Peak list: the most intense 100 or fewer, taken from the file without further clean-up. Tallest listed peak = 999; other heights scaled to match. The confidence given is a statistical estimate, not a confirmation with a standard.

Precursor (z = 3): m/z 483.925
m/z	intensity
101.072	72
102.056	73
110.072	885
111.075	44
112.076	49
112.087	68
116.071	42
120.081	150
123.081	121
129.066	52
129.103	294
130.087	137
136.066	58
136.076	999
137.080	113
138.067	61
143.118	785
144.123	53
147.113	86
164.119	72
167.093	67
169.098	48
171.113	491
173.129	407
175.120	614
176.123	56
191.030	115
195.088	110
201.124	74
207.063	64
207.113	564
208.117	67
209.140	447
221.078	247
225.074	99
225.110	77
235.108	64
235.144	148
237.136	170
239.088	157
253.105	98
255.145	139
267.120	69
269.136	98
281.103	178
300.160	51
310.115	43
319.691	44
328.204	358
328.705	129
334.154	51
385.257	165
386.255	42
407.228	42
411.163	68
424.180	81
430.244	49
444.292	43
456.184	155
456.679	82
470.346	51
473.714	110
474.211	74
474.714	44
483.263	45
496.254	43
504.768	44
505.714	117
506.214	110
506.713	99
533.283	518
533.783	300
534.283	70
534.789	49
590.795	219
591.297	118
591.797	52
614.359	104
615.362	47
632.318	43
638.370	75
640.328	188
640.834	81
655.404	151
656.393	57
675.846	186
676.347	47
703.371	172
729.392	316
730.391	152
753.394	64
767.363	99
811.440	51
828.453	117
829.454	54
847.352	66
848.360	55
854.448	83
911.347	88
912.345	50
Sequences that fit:
  VAVDGHTDNRPIR, 0.99
Modified residues: none; Molecular formula: C60H100N22O20; Calculated monoisotopic mass: 1448.7484 Da; Matched intensity: 41%; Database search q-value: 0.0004; From protein: Putative Outer membrane protein, OmpA/MotB family (NITMOv2_0198, A0A0K2G6R5); Location: 338-350; Neutral mass: 1448.753 Da
Ions assigned: 175.120 y1 | 385.257 y3 | 655.404 y5 | 328.204 y5^2 | 504.768 y8^2 | 533.283 y9^2 | 590.795 y10^2 | 640.328 y11^2 | 675.846 y12^2 | 171.113 b2 | 638.370 y5-NH3 | 319.691 y5-NH3^2 | 854.448 y7-NH3 | 496.254 y8-NH3^2 | 143.118 a2 | 310.115 int(DGH) | 411.163 int(DGHT) | 110.072 imm(H) | 112.087 imm(R-NH3) | 111.075 imm(H) M+1 | 144.123 a2 M+1 | 176.123 y1 M+1 | 328.705 y5^2 M+1 | 533.783 y9^2 M+1 | 534.283 y9^2 M+2 | 534.789 y9^2 M+3 | 591.297 y10^2 M+1 | 591.797 y10^2 M+2 | 640.834 y11^2 M+1 | 676.347 y12^2 M+1

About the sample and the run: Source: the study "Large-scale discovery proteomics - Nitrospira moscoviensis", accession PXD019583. The origin of the sample is Nitrospira moscoviensis. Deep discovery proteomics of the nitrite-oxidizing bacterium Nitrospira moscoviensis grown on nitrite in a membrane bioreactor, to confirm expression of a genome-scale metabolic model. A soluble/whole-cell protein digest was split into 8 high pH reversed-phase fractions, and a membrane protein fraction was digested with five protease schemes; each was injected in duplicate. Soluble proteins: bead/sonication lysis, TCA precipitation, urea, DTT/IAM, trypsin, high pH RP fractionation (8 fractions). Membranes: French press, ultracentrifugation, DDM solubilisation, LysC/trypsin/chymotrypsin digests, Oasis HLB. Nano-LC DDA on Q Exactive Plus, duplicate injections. Conditions of this sample: strain: M-1; genome: NZ_CP011801.1; material: cells; medium: NOB mineral salts medium with nitrite; setting: membrane bioreactor, steady state; extract: membrane protein fraction (DDM solubilised). The peptides come from proteins digested with trypsin.